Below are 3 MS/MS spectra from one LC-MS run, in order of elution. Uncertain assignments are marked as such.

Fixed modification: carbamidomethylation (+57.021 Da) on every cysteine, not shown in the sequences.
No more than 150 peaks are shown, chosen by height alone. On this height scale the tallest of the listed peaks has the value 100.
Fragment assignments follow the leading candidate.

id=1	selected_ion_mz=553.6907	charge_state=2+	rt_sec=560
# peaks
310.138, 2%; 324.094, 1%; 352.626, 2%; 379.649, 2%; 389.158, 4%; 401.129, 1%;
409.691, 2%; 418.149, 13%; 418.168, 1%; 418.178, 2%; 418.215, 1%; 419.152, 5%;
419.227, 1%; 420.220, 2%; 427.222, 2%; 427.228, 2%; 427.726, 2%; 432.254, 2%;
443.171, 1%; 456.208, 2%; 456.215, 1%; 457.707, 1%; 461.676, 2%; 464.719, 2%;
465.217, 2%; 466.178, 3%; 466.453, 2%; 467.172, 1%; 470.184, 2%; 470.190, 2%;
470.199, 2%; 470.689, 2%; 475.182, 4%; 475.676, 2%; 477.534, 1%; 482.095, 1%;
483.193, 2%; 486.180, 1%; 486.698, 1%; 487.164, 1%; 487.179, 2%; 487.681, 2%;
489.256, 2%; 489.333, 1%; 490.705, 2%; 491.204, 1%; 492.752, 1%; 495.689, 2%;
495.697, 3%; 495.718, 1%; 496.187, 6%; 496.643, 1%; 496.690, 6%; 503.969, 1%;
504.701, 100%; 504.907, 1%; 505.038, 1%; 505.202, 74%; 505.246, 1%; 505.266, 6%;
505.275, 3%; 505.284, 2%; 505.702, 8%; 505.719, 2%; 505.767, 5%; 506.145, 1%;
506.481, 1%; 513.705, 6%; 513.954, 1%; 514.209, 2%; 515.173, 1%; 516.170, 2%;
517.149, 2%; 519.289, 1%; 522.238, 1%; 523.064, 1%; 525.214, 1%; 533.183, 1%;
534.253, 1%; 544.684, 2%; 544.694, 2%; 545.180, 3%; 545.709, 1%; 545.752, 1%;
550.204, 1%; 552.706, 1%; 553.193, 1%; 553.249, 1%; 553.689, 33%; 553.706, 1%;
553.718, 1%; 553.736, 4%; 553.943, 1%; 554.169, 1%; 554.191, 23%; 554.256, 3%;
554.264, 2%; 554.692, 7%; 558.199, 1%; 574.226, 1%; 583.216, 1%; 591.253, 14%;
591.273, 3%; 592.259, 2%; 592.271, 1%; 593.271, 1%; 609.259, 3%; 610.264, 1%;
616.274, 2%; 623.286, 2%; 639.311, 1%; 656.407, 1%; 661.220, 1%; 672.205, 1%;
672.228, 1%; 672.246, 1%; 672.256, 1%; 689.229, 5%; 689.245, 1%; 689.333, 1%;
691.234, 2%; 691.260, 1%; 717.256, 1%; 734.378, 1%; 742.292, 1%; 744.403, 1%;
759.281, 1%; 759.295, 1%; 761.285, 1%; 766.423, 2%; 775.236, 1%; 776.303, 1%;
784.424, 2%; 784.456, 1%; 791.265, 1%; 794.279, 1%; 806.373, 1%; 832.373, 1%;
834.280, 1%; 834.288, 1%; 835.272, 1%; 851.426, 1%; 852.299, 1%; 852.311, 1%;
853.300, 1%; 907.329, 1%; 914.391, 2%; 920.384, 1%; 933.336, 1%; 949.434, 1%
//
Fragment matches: {"418.15": "y2", "533.18": "y3", "776.30": "y5", "470.19": "y6^2", "689.23": "b5", "401.13": "y2-NH3", "515.17": "y3-H2O", "672.25": "y4-NH3", "759.28": "y5-NH3", "379.65": "y5-H2O^2", "461.68": "y6-NH3^2", "591.25": "b5-H3PO4", "672.21": "b5-NH3", "834.29": "b6-H3PO4", "504.70": "precursor-H3PO4^2", "544.68": "precursor-H2O^2", "545.18": "precursor-NH3^2", "553.69": "precursor^2", "470.69": "y6^2+i", "505.20": "precursor-H3PO4^2+i", "592.26": "b5-H3PO4+i"}
Suggested sequence: S(ph)YSRDY(ph)R, probability 0.55; else another sequence or form, probability 0.45
Precursor neutral mass: 1105.367 Da

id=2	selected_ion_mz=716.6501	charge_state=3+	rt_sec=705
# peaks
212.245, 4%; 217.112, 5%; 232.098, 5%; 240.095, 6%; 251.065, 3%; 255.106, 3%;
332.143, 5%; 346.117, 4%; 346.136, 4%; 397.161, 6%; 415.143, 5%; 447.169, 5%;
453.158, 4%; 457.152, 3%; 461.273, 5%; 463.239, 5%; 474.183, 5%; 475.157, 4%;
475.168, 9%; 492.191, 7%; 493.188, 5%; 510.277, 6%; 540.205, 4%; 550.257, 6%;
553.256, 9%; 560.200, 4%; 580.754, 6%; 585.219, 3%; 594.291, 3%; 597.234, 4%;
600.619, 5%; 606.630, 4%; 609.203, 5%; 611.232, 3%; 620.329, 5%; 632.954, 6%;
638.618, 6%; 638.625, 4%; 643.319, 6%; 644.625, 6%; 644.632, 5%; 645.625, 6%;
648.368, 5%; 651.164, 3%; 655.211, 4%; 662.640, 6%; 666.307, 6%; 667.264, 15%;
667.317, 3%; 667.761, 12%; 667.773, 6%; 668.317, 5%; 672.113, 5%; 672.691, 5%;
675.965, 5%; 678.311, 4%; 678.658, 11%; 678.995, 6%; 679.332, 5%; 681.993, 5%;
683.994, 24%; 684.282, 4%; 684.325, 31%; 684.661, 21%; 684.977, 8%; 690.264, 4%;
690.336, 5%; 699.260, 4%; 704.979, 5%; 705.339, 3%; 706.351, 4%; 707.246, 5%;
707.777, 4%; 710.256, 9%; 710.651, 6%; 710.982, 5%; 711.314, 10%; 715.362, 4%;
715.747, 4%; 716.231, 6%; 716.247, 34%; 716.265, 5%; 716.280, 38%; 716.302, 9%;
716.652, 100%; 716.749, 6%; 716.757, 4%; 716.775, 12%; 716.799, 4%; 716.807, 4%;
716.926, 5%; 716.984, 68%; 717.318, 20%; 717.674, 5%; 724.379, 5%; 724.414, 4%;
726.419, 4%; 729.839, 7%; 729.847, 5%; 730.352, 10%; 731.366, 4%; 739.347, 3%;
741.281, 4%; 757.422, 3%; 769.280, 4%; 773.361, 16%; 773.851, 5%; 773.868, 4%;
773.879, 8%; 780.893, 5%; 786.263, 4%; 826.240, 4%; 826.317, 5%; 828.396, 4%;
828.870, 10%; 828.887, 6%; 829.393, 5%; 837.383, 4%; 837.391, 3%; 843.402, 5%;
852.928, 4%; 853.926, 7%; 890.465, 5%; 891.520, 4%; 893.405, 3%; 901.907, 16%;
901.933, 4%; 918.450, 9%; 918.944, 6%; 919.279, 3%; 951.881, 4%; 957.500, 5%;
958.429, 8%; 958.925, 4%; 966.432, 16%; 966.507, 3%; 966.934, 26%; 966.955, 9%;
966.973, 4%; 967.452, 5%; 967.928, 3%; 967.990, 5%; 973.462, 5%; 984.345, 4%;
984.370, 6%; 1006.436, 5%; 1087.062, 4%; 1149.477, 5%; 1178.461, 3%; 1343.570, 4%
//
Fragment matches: nothing assigned
Suggested sequence: unknown
Precursor neutral mass: 2146.928 Da

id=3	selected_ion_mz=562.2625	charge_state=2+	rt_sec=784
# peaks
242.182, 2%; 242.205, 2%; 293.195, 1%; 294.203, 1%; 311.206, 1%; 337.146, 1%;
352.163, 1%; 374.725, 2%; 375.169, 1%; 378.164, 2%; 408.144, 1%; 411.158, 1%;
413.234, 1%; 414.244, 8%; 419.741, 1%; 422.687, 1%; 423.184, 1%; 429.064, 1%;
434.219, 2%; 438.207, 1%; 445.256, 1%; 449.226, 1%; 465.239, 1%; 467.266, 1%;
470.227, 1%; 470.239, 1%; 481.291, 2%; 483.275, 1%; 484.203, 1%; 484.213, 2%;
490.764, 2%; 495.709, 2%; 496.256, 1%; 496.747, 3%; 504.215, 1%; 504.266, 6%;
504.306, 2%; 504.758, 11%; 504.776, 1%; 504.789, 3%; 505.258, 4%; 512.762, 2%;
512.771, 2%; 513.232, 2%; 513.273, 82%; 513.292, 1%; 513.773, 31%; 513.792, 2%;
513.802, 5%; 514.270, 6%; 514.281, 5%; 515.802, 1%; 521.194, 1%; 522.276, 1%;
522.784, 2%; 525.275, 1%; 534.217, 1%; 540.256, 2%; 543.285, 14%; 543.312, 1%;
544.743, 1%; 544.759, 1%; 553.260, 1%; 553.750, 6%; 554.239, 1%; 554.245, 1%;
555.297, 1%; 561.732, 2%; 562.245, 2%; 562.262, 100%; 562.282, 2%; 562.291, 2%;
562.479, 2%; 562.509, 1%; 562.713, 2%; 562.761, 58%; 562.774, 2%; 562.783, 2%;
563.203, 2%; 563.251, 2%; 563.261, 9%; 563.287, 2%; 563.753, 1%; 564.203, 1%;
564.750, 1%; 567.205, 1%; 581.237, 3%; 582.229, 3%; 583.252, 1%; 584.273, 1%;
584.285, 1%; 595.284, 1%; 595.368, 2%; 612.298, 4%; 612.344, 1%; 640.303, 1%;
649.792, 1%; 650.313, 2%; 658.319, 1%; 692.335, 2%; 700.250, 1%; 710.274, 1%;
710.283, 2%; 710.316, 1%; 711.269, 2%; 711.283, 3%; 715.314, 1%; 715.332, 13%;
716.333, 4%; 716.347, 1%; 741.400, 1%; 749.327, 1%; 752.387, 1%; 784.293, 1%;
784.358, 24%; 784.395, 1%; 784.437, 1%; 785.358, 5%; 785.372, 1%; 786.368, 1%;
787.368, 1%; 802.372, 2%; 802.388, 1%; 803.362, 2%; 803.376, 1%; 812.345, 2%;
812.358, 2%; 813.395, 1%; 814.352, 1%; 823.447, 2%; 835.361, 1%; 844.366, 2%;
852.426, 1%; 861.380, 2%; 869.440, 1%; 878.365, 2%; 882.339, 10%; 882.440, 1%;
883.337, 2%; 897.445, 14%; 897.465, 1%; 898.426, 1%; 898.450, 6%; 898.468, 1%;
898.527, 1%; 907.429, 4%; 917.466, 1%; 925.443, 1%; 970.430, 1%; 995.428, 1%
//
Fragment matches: nothing assigned
Suggested sequence: unknown
Precursor neutral mass: 1122.510 Da

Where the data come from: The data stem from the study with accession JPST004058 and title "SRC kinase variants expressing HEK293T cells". Origin (species): Homo sapiens. Conditions of this sample: strain: HEK293T; material: cell lysate; extract: TiO2 phosphopeptide enrichment. The proteins were cleaved with trypsin.